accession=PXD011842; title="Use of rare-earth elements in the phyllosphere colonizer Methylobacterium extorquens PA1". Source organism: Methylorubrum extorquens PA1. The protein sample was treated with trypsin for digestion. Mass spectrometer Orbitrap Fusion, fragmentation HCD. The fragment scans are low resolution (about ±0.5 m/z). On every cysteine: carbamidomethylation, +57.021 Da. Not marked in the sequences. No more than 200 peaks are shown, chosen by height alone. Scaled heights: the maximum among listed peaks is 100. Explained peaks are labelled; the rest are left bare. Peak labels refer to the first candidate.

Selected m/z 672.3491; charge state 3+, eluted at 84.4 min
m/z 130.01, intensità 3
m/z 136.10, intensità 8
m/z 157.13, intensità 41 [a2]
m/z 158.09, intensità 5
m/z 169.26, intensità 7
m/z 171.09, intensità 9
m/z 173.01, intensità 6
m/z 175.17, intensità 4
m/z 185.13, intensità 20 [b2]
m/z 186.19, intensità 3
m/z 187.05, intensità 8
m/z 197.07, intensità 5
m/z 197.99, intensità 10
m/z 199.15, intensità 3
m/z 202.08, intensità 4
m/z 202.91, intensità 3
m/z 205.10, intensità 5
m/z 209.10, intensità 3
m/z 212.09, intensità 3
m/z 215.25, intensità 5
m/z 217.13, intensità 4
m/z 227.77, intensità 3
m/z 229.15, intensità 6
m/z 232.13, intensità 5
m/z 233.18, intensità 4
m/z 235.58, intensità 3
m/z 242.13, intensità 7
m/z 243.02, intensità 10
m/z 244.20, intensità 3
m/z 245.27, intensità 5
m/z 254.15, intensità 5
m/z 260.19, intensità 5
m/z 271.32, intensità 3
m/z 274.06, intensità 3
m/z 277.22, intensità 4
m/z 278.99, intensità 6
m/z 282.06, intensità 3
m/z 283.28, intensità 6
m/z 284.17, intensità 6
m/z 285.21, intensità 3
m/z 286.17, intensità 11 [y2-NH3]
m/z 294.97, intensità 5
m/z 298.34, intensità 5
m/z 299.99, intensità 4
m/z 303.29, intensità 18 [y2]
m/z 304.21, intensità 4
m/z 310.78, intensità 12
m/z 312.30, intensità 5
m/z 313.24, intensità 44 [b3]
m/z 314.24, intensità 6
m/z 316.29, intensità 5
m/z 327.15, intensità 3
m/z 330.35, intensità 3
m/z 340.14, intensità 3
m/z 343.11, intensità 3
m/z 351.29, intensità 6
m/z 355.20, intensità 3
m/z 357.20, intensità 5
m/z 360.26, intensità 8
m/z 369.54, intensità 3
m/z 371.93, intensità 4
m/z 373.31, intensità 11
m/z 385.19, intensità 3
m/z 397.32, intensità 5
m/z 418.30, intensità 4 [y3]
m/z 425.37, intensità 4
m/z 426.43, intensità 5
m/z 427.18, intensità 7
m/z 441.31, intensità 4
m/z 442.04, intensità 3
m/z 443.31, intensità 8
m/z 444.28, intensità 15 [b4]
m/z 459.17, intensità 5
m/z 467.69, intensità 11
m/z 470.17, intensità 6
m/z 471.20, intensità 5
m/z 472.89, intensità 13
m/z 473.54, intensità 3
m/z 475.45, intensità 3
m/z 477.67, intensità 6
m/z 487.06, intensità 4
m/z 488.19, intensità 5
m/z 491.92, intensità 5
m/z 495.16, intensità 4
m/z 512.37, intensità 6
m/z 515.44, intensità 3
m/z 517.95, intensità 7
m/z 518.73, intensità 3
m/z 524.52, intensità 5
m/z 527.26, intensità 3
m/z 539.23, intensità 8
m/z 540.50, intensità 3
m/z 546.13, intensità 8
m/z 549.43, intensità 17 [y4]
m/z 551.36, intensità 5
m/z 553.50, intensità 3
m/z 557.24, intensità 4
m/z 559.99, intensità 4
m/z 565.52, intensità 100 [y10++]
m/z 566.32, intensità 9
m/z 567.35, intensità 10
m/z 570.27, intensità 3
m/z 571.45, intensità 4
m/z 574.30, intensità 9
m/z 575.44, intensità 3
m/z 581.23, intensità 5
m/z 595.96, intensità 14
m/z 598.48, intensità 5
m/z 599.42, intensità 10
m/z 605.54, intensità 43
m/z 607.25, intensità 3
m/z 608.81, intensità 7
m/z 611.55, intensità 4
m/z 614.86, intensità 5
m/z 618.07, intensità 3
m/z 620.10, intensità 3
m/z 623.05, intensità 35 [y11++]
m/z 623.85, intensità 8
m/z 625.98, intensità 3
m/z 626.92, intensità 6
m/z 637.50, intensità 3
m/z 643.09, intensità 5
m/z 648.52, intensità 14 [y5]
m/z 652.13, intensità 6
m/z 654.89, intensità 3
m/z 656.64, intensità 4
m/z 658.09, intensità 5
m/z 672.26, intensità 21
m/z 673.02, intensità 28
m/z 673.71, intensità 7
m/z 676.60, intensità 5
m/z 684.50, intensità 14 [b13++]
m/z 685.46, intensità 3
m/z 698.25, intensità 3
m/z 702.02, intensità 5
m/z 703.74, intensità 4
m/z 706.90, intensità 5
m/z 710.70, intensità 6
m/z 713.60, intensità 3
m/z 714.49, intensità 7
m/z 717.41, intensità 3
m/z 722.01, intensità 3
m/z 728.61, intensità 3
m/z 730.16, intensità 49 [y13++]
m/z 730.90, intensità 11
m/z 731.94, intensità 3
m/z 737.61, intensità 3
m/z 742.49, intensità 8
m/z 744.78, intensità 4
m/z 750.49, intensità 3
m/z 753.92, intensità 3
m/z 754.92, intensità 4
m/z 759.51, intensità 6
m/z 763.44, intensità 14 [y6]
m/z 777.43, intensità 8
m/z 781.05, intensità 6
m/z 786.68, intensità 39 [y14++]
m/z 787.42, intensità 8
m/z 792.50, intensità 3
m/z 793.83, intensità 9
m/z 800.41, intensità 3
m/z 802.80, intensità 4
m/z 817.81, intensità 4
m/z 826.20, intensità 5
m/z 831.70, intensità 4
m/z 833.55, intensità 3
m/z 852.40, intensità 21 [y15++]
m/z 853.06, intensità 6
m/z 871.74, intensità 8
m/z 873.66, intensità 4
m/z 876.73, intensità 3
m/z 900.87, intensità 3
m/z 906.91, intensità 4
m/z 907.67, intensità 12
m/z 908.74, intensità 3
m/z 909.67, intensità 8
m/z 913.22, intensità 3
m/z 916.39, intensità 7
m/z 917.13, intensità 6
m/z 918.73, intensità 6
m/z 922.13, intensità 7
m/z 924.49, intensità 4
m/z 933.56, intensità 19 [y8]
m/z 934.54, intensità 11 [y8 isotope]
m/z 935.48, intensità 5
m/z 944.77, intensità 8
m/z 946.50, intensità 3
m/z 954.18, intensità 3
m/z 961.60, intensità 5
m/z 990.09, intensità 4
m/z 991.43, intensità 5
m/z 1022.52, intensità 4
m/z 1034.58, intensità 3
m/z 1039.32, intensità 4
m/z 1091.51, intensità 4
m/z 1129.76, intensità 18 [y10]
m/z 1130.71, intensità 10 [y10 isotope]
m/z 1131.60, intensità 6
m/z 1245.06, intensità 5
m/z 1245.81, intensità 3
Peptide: ALQMLDVDPVGLDVMDRK
Estimated confidence: 99%
Modified residues: none; Precursor mass error: +1.4 ppm; Explained intensity: 34%; Backbone bonds with an ion: 12 of 17; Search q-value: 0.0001; Organism: Methylorubrum extorquens; Neutral mass: 2014.025 Da; Residues whose order the peaks leave open: A1-L2, D6-V7, P9-V10, G11-L12, R17-K18